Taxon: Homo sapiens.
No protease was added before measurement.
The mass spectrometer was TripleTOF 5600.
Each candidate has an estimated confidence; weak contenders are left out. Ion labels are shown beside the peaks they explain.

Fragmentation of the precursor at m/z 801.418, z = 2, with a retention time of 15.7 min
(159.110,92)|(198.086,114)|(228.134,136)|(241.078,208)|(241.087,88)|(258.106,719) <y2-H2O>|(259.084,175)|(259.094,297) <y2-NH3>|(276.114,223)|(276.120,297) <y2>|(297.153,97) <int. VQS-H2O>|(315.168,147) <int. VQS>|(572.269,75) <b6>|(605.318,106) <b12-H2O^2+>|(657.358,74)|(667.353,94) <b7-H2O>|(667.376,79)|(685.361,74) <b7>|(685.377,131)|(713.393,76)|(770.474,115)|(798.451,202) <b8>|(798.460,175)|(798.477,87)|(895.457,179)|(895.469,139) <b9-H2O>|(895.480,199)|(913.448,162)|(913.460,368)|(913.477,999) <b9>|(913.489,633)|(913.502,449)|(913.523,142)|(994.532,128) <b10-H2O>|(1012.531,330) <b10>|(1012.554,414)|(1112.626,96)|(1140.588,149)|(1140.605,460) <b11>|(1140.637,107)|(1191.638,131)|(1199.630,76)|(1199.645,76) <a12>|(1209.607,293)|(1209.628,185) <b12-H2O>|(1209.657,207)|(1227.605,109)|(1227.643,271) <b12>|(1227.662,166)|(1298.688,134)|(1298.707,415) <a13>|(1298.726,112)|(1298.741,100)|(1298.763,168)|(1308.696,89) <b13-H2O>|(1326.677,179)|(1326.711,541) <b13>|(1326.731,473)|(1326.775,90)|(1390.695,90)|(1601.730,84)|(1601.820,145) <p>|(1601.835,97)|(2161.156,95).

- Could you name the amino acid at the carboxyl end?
  Glutamate (E).

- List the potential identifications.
  EAASRGILDVQSVQE
Assignment confidence: secure, 99%
Runners-up: nothing close

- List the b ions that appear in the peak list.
  b6, b7, b8, b9, b10, b11, b12 and b13.